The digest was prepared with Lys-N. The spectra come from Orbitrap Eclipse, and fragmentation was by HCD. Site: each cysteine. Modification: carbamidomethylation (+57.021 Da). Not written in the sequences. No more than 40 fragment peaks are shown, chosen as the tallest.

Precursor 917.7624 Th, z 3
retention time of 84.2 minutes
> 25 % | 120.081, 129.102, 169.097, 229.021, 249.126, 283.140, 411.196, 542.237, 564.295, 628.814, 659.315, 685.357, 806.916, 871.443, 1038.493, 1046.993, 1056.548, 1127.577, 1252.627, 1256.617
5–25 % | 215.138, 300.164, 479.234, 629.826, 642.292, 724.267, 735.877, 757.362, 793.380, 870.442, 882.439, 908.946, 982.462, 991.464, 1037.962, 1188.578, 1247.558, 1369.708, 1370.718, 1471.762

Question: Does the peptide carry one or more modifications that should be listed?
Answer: Yes, it carries deamidation on N14.

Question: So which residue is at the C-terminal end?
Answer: V = valine.

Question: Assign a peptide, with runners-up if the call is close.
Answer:
1. KAYHEQLSVAEITN(deam)ACFEPANQMV - 0.98

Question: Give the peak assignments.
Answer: 120.08 (imm F), 169.10 (int PA), 215.14 (int IT), 249.13 (y2), 283.14 (int PAN), 411.20 (int PANQ), 479.23 (b8++), 542.24 (int PANQM), 564.30 (b10++), 628.81 (b11++), 642.29 (y6-NH3), 659.32 (y6), 685.36 (b12++), 735.88 (b13++), 757.36 (b6), 870.44 (b7), 982.46 (b17++), 1037.96 (b18-H2O++), 1046.99 (b18++), 1056.55 (b9), 1127.58 (b10), 1256.62 (b11), 1369.71 (b12), 1370.72 (b12 isotope)

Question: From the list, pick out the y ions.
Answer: y2 and y6.

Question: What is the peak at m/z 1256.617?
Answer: What appears at m/z 1256.617 is b11, namely the first 11 residues (KAYHEQLSVAE), charge 1+.